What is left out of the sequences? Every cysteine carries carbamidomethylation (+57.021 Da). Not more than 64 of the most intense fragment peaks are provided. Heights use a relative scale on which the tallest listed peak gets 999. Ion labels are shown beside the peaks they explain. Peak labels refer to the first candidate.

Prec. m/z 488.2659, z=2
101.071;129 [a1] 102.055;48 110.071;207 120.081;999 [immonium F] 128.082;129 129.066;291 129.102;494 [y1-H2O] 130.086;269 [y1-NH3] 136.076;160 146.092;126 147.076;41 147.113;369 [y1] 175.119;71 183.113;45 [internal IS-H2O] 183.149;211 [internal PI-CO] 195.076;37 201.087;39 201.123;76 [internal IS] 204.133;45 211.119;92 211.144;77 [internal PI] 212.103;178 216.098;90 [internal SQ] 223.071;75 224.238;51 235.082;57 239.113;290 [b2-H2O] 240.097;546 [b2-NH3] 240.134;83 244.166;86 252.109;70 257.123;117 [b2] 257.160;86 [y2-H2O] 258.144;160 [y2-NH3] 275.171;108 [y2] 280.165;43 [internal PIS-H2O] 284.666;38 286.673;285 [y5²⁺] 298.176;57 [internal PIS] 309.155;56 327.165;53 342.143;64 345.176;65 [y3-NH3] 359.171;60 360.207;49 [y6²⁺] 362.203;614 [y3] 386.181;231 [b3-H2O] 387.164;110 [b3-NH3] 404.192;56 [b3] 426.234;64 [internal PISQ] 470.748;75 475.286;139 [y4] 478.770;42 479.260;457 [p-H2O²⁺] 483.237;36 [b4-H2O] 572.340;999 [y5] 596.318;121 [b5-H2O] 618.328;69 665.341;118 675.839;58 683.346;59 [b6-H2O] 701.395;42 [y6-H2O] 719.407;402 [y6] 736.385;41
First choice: QQFPISQK (99%)
Mods: none | Chemical formula: C44H70N12O13 | Matched intensity: 76% | Measured neutral mass: 974.517 Da | Residues whose order the peaks leave open: none

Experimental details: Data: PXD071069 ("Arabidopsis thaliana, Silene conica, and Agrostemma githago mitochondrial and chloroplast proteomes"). Sample details: organism: Arabidopsis thaliana; strain: Col-0; material: purified chloroplasts from rosette leaves; time: about 9 weeks after sowing; medium: potting mix, short day (10 h light); extract: PreOmics iST lysis, S-trap tryptic digest. The protein sample was treated with trypsin for digestion. MS/MS on Q Exactive HF, fragmentation by HCD.